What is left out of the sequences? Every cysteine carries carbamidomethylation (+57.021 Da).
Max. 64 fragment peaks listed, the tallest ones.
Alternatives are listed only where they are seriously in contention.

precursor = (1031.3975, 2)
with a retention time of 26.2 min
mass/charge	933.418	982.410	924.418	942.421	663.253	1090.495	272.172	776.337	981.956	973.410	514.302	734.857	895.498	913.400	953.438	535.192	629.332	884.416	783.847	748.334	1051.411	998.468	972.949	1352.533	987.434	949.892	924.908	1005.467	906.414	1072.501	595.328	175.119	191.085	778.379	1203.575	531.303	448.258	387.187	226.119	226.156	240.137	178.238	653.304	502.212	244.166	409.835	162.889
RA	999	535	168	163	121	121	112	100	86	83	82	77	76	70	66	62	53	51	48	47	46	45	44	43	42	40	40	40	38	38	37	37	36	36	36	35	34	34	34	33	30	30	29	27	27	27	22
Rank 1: [-17.0265]-QGGGDHQIHS[+79.9663]AS[+79.9663]DDEIPR - almost certain
PTMs: cyclisation to pyroglutamate on the N-terminus, phosphorylation on S10 and phosphorylation on S12 | Precursor error: +8.6 ppm | Share of listed intensity explained: 32% | Cleavages seen: 8 of 17 | Measured neutral mass: 2060.780 Da
Fragment annotation: 175.12 [y_1 +R], 272.17 [y_2 +P], 514.30 [y_4 +EI], 629.33 [y_5 +D], 535.19 [b_6], 663.25 [b_7 +Q], 776.34 [b_8 +I], 913.40 [b_9 +H], 884.42 [y_8-98], 1051.41 [y_9-98], 783.85 [y_13-98^2+], 982.41 [parent-98^2+]

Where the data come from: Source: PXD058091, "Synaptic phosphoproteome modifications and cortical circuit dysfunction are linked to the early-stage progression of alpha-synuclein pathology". The sample originates from Mus musculus. Experimental condition: strain: C57; material: sensorimotor cortex homogenate; treatment: alpha-synuclein preformed fibrils; time: 3 months post-injection; extract: phosphopeptide enrichment (PolyMAC). Protease for the digest: trypsin. Which instrument and fragmentation? Orbitrap Fusion Lumos and HCD.